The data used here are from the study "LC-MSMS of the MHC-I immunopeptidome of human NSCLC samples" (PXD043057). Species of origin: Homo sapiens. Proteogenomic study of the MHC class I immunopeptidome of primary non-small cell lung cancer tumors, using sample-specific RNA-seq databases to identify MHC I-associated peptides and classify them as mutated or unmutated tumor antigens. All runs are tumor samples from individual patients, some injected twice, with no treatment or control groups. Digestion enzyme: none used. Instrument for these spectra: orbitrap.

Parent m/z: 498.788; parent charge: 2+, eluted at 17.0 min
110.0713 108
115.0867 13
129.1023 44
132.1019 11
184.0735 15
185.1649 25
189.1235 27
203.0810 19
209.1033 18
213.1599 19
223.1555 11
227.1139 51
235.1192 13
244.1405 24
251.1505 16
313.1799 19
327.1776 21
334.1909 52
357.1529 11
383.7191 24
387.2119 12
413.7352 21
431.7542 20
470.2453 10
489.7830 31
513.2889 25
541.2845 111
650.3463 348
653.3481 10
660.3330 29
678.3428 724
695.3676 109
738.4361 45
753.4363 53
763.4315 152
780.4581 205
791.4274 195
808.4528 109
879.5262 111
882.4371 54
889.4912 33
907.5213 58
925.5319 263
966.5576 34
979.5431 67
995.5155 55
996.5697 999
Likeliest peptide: SRSRAHLVA
P(correct): 99%
Formula: C41H73N17O12
Intensity explained: 66%
Protein: Annexin A11 (ANXA11, P50995)
Position in protein: 385-393
Neutral mass: 995.561 Da
Matched peaks:
110.0713  immonium H
189.1235  y2
227.1139  b2-NH3
244.1405  b2
470.2453  b4-NH3
489.7830  p-H2O^2+
541.2845  b5-NH3
678.3428  b6-NH3
695.3676  b6
753.4363  y7
780.4581  a7
791.4274  b7-NH3
808.4528  b7
879.5262  a8
907.5213  b8
996.5697  p